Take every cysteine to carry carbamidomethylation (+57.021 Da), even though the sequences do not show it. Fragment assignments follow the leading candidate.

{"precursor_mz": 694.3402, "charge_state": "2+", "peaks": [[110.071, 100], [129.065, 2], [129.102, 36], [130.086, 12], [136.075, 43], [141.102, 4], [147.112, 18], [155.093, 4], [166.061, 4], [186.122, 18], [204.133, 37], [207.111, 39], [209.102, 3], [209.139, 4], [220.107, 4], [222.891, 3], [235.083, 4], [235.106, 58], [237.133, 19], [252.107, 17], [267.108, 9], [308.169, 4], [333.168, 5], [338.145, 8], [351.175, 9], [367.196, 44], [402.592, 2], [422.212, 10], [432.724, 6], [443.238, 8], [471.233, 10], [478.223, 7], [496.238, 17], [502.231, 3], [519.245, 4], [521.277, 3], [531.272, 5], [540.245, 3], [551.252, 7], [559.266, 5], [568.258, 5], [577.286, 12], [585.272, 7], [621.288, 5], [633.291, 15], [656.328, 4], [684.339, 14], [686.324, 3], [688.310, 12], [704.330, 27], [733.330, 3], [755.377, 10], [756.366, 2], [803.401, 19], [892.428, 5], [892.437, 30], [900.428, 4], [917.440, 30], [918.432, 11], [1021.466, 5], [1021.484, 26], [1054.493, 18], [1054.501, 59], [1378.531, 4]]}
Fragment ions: y1 at 147.112, y2 at 204.133, y3 at 367.196, y4 at 496.238, y5 at 633.291, y6 at 704.330, y7 at 803.401, y8 at 917.440, y9 at 1054.501, y10++ at 577.286, b2 at 235.106, b4 at 471.233, b5 at 585.272, b6 at 684.339, b7 at 755.377, b8 at 892.437, b9 at 1021.484, b11++ at 621.288, y1-H2O at 129.102, y1-NH3 at 130.086, y2-H2O at 186.122, y4-H2O at 478.223, y6-H2O at 686.324, y8-NH3 at 900.428, y9-NH3++ at 519.245, b9-H2O++ at 502.231, a2 at 207.111, a4 at 443.238, internal AH at 209.102, internal VH-CO at 209.139, internal VH at 237.133, internal HN at 252.107, internal HE at 267.108, internal AVH at 308.169, internal AHE at 338.145, internal VHN at 351.175, internal AVHN at 422.212, immonium H at 110.071, immonium Y at 136.075
Best match: YAVHNVAHEYGK (prob. 0.99)
Molecular formula: C63H90N18O18; Monoisotopic mass: 1386.6680 Da; Error: -1.6 ppm; Intensity explained: 86%; Cleavages seen: 10 of 11; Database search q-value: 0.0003; Measured neutral mass: 1386.666 Da; Stretches of unproven order: Y1-A2

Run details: Proteolytic enzyme: trypsin. Measurements were performed with Q Exactive as the instrument. Charge deconvolution was applied to those fragments whose charge was readable.